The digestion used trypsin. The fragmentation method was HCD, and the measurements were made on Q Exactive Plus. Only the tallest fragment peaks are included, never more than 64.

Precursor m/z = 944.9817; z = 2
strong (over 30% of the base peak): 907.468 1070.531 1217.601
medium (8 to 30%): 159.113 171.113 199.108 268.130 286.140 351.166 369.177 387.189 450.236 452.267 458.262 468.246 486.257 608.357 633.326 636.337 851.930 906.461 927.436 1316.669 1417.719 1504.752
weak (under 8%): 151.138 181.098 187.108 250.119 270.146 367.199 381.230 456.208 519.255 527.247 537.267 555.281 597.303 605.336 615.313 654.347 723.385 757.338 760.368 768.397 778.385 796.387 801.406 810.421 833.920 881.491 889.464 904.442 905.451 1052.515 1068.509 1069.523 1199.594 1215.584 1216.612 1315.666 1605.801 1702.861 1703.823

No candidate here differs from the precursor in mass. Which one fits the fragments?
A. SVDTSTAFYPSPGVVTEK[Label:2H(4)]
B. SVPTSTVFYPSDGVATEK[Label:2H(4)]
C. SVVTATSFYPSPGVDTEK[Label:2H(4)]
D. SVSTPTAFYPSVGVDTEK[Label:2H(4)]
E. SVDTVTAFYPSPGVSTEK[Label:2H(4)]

SVPTSTVFYPSDGVATEK[Label:2H(4)], labeled B. b and y ions matched: 5 for A, 16 for B, 6 for C, 8 for D and 5 for E.

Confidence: confident, 99%
Peaks accounted for: 151.138 = y_1, 159.113 = a_2, 171.113 = int VA, 181.098 = int PT-H2O, 187.108 = b_2, 199.108 = int PT, 268.130 = int PTS-H2O, 286.140 = int PTS, 367.199 = b_4-H2O, 381.230 = y_3, 387.189 = int PTST, 452.267 = y_4, 456.208 = int PSDGV, 486.257 = int PTSTV, 527.247 = int PSDGVA, 555.281 = b_6-H2O, 608.357 = y_6, 633.326 = int PTSTVF, 654.347 = b_7-H2O, 723.385 = y_7, 810.421 = y_8, 851.930 = y_16++, 889.464 = y_9-H2O, 907.468 = y_9, 1052.515 = y_10-H2O, 1070.531 = y_10, 1199.594 = y_11-H2O, 1217.601 = y_11, 1316.669 = y_12, 1417.719 = y_13, 1504.752 = y_14, 1605.801 = y_15, 1702.861 = y_16